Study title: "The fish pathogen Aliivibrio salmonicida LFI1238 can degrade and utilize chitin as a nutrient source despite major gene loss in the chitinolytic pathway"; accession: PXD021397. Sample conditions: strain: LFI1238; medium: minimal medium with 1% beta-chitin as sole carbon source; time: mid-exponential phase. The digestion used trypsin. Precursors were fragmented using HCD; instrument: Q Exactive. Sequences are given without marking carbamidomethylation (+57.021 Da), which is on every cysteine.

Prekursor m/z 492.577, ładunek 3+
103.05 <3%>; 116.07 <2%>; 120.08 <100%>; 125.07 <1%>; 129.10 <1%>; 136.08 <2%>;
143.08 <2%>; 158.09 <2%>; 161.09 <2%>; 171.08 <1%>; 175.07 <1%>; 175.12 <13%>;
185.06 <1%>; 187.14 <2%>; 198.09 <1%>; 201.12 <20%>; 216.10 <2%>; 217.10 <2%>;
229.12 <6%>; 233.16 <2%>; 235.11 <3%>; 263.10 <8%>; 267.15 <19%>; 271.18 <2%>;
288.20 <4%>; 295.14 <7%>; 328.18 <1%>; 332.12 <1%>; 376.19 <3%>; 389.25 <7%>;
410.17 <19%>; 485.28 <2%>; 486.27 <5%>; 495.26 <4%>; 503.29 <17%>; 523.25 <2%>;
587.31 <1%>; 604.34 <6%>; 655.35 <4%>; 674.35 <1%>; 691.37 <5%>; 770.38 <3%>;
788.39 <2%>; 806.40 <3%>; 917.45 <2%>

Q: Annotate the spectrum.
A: y1 at 175.12; y2 at 288.20; y3 at 389.25; y4 at 503.29; y5 at 604.34; y6 at 691.37; y7 at 806.40; b2 at 295.14; b3 at 410.17; b4 at 523.25; y1-NH3 at 158.09; y2-NH3 at 271.18; y4-H2O at 485.28; y4-NH3 at 486.27; y5-NH3 at 587.31; y6-NH3 at 674.35; y7-H2O at 788.39; a2 at 267.15; a4 at 495.26; internal TN-H2O at 198.09; internal DI-CO at 201.12; internal TN at 216.10; internal DI at 229.12; internal FD-CO at 235.11; internal FD at 263.10; internal FDI at 376.19; immonium F at 120.08

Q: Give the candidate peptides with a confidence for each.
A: FFDIFDSTNTLR (confident)